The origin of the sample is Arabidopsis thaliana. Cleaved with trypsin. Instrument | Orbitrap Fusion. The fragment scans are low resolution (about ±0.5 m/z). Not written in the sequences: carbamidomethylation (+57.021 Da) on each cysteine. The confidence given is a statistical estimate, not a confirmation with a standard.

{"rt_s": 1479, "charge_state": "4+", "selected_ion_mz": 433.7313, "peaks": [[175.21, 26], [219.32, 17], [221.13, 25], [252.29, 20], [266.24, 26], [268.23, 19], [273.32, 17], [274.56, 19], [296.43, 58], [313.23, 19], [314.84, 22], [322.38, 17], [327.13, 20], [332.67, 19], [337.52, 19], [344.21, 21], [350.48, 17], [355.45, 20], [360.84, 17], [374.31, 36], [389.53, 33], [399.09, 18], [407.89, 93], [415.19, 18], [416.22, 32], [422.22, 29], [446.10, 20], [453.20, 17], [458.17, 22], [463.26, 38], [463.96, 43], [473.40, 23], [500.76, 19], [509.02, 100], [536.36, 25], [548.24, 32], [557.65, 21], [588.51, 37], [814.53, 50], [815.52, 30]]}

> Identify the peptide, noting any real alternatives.
GFKNTAGIEPEDVAKR 99%

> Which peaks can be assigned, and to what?
- 407.89: y7++
- 814.53: y7
- 588.51: y5
- 374.31: y3
- 548.24: b5
- 815.52: y7 iso1
- 175.21: y1
- 473.40: y4
- 557.65: y10++

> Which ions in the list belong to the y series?
y1, y3, y4, y5, y7 and y10.

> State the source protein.
Glycine dehydrogenase (decarboxylating) 1, mitochondrial (GLDP1, Q94B78), residues 892 to 907 (not unique: other genes encoding it, 7).

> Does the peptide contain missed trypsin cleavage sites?
The peptide has 2, after K3 and K15.

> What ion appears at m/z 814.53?
Peak at m/z 814.53, assigned y7: the last 7 residues (PEDVAKR), charge 1+.